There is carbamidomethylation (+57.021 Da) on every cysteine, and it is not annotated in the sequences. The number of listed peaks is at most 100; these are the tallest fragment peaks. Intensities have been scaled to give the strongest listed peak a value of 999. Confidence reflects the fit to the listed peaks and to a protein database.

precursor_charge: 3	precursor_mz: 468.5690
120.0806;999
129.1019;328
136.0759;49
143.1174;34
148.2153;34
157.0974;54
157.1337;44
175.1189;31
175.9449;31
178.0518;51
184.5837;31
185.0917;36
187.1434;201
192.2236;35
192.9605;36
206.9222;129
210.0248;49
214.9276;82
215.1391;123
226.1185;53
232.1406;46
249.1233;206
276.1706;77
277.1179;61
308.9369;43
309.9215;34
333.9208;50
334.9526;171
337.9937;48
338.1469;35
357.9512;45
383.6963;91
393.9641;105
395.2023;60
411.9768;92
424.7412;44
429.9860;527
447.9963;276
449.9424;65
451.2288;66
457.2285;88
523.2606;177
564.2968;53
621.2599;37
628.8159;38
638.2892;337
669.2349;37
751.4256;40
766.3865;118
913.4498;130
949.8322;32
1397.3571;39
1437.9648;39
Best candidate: FETLFKN[Deamidated]QYGR
Est. probability: 98%
Close rivals: none
PTMs: deamidation on N7 | Mass error: -2.1 ppm | Matched intensity: 51% | Bond coverage: 9 of 10 | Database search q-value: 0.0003 | Observed mass: 1402.685 Da | Order not shown by the fragments: T3-L4
Assigned peaks: 175.12 -> y1; 232.14 -> y2; 395.20 -> y3; 523.26 -> y4; 638.29 -> y5; 766.39 -> y6; 383.70 -> y6(2+); 913.45 -> y7; 457.23 -> y7(2+); 564.30 -> y9(2+); 628.82 -> y10(2+); 277.12 -> b2; 621.26 -> y5-NH3; 249.12 -> a2; 187.14 -> int(TL-CO); 215.14 -> int(TL); 276.17 -> int(FK); 120.08 -> imm F; 136.08 -> imm Y

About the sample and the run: The sample: organism: Glycine max; material: soybean protein isolate; extract: alkaline extraction, acid precipitation, soluble at pH 7.2, ultrafiltration 3 kDa. Digest: trypsin. The peptide ions were fragmented by HCD; the mass spectrometer was Orbitrap Exploris 480.